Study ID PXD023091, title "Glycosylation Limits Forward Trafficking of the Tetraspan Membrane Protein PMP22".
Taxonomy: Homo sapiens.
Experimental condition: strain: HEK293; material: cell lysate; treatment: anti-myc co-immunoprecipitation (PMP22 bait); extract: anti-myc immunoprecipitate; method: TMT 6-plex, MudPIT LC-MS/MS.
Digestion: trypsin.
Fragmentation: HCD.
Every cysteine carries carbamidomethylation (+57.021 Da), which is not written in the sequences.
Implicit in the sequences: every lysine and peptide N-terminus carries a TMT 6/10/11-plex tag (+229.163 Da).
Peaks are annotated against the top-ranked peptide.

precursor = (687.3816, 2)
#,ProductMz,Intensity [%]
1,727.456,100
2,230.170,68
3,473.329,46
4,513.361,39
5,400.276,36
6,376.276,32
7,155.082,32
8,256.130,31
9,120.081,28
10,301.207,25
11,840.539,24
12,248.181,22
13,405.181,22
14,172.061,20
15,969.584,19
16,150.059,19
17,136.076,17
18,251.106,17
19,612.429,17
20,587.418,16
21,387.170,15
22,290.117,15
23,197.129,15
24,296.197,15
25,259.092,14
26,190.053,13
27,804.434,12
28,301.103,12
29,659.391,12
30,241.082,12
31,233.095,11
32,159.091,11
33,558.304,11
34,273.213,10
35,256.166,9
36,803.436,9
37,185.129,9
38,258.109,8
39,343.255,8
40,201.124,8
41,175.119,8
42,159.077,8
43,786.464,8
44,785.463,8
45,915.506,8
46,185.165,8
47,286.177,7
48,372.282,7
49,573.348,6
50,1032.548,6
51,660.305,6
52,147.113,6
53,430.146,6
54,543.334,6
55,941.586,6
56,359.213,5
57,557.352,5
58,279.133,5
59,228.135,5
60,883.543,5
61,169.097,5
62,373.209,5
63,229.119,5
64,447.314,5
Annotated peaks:
y1 150.059
y2 251.106
y4 405.181
b1 301.207
b2 400.276
b3 513.361
b4 612.429
b5 727.456
b6 840.539
b7 969.584
y2-H2O 233.095
y3-H2O 290.117
y4-H2O 387.170
a1 273.213
a2 372.282
a7 941.586
PGT internal 256.130
tag ion 230.170
Rank 1: AVLVDLEPGTM
Estimated confidence: very high
PTMs: only the fixed ones
Theoretical neutral mass: 1372.7475 Da
Precursor mass error: +0.8 ppm
Cleavages seen: 9 of 10
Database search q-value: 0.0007
Order not shown by the fragments: P8-G9